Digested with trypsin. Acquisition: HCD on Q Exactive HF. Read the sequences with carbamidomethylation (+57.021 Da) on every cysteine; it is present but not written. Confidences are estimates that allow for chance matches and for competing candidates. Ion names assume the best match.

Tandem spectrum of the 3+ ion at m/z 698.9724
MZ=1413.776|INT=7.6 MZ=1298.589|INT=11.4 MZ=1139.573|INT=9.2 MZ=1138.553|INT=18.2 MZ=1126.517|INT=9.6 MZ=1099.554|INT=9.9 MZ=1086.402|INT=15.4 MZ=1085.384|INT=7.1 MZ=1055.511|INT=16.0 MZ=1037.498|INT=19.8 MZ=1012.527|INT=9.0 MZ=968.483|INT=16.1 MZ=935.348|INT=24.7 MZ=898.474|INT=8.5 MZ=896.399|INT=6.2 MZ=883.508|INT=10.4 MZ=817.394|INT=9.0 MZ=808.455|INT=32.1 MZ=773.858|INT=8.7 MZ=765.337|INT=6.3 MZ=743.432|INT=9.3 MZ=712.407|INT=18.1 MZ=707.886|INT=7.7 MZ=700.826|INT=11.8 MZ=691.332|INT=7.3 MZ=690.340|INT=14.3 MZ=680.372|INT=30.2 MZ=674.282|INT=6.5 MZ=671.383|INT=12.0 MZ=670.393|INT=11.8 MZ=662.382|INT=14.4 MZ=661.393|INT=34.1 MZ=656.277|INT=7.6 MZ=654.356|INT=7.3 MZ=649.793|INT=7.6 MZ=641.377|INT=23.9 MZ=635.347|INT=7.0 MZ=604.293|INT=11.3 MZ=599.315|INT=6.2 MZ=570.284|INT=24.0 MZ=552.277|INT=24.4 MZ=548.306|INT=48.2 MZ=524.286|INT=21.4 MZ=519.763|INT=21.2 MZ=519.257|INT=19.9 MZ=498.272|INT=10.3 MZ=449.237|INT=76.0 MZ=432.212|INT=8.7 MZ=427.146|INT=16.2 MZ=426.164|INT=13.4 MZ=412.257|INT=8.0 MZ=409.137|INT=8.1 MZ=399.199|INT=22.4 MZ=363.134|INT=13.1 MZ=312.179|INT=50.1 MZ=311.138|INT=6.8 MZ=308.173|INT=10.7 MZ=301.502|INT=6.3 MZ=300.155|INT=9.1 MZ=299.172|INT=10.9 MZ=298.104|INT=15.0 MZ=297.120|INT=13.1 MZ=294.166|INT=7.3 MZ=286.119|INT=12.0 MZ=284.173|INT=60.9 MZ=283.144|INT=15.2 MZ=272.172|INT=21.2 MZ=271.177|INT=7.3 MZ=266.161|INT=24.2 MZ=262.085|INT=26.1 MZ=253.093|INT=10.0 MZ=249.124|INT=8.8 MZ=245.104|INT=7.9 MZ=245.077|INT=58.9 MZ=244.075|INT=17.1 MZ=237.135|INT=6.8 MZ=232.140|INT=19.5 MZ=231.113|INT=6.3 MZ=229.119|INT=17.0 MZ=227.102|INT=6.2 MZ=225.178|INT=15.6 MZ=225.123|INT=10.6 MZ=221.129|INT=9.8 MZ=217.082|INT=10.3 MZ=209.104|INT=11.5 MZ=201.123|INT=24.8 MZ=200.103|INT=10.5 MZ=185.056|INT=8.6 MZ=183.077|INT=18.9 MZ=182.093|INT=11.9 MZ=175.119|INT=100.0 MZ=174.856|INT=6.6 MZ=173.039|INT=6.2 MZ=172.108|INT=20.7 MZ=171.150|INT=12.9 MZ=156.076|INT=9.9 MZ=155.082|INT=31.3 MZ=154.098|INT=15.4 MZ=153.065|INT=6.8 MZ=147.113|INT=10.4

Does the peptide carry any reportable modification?
No, none to report.

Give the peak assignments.
y1 = 175.119, y2 = 312.179, y3 = 449.237, y3^2 = 225.123, y4 = 548.306, y5 = 661.393, y6 = 808.455, y7 = 968.483, y8 = 1055.511, y2-18 = 294.166, y3-17 = 432.212, y8-18 = 1037.498, y8-18^2 = 519.257, y8-18^2 isotope = 519.763

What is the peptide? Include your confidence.
QQDEFTCMSCFLVHHR
Reliability: 0.99

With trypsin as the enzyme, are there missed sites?
No, none.